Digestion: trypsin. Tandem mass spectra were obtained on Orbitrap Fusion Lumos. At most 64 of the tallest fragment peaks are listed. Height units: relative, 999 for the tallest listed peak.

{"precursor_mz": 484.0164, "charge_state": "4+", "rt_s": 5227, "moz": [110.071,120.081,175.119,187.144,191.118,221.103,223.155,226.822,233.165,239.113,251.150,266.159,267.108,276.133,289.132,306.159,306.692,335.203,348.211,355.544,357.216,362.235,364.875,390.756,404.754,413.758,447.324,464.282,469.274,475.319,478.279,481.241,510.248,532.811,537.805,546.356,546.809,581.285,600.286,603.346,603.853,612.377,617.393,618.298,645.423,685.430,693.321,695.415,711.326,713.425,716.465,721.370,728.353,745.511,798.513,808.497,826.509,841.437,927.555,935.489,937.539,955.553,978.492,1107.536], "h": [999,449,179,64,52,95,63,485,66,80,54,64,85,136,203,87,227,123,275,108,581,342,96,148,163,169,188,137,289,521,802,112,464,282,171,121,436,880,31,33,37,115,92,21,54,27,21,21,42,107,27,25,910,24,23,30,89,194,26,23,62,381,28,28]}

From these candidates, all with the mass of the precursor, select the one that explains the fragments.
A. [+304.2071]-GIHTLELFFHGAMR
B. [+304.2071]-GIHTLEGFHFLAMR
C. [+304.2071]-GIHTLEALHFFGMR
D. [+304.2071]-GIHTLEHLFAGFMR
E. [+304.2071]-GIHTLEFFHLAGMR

D, [+304.2071]-GIHTLEHLFAGFMR. Matched b and y ions: 14 for A, 14 for B, 15 for C, 21 for D and 14 for E.

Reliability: 99%
Peak labels:
* 110.071 = immonium H
* 120.081 = immonium F
* 175.119 = y1
* 221.103 = HT-H2O internal
* 223.155 = IH-CO internal
* 239.113 = HT internal
* 251.150 = IH internal
* 267.108 = EH internal
* 276.133 = FAG internal
* 289.132 = y2-NH3
* 306.159 = y2
* 306.692 = b3++
* 348.211 = b4-H2O++
* 357.216 = b4++
* 362.235 = b1
* 364.875 = b7+++
* 404.754 = b5-H2O++
* 413.758 = b5++
* 447.324 = a2
* 469.274 = b6-H2O++
* 475.319 = b2
* 478.279 = b6++
* 481.241 = y8-NH3++
* 510.248 = y4
* 537.805 = b7-H2O++
* 546.809 = b7++
* 581.285 = y5
* 603.346 = b8++
* 603.853 = b8++ M+1
* 612.377 = b3
* 685.430 = a4
* 695.415 = b4-H2O
* 711.326 = y6-NH3
* 713.425 = b4
* 728.353 = y6
* 798.513 = a5
* 808.497 = b5-H2O
* 826.509 = b5
* 841.437 = y7
* 927.555 = a6
* 937.539 = b6-H2O
* 955.553 = b6
* 978.492 = y8
* 1107.536 = y9